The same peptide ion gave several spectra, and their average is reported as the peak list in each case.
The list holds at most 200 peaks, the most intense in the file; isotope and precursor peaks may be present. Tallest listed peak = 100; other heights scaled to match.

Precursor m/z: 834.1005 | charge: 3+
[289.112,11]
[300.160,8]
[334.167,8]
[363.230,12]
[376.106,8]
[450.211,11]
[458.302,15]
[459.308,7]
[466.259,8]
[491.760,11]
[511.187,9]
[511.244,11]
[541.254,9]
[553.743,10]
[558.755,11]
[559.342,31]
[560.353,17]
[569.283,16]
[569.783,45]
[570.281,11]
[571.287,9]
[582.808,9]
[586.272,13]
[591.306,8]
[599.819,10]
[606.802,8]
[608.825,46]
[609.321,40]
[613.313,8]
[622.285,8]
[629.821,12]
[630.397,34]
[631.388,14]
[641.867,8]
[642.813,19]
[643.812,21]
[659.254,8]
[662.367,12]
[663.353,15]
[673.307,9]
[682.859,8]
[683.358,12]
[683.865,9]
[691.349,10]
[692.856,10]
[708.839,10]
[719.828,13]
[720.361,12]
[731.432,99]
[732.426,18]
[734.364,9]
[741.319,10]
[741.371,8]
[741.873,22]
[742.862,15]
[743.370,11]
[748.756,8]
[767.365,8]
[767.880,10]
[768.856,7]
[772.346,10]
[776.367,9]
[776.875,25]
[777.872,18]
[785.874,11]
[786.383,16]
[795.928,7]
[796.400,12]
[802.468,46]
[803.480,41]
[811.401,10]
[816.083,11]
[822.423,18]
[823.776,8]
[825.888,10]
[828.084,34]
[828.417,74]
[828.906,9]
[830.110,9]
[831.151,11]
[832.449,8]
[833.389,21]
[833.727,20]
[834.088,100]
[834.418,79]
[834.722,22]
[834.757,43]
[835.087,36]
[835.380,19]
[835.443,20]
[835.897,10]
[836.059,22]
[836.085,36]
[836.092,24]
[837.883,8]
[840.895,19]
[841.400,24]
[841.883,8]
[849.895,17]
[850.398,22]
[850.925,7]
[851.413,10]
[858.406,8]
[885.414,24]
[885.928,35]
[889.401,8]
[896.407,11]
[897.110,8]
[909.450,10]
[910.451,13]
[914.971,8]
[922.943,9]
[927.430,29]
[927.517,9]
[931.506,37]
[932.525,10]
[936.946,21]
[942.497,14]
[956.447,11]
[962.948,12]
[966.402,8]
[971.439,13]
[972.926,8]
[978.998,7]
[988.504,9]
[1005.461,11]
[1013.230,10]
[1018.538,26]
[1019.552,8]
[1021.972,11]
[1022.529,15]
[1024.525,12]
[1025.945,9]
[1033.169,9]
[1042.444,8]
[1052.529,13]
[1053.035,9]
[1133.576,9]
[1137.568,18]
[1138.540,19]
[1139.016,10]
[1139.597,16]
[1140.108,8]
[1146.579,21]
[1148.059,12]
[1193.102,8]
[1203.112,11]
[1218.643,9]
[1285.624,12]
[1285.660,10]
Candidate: PLWEFHVLDFPTSEATATVAIR
Chance of being right: 99%
Alternatives: none close
Modifications: none
Chemical formula: C117H174N28O33
Intensity explained: 49%
Order not shown by the fragments: P1-W3, E4-F5, H6-V7, V19-R22
Marked peaks:
mz,ion
458.30,y(4)
459.31,y(4) isotope
466.26,y(9) 2+
559.34,y(5)
560.35,y(5) isotope
569.28,b(9) 2+
599.82,y(12)-H2O 2+
608.83,y(12) 2+
609.32,y(12) 2+ isotope
630.40,y(6)
642.81,b(10) 2+
673.31,b(5)
691.35,b(11) 2+
731.43,y(7)
732.43,y(7) isotope
741.87,b(12) 2+
776.37,b(13)-H2O 2+
796.40,y(15) 2+
802.47,y(8)
803.48,y(8) isotope
828.08,parent-H2O 3+
828.42,parent-NH3 3+
834.09,parent 3+
834.42,parent 3+ isotope
834.76,parent 3+ 2nd isotope
835.09,parent 3+ 3rd isotope
840.90,b(14)-H2O 2+
841.40,b(14)-H2O 2+ isotope
849.90,b(14) 2+
850.40,b(14) 2+ isotope
885.41,b(15) 2+
885.93,b(15) 2+ isotope
909.45,b(7)
931.51,y(9)
932.53,y(9) isotope
971.44,b(17) 2+
979.00,y(18)-H2O 2+
1018.54,y(10)
1019.55,y(10) isotope
1021.97,b(18) 2+
1022.53,b(8)
1052.53,y(19) 2+
1053.04,y(19) 2+ isotope
1137.57,b(9)
1193.10,y(21)-H2O 2+

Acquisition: Material from Zea mays was analysed. Acquired with CID fragmentation.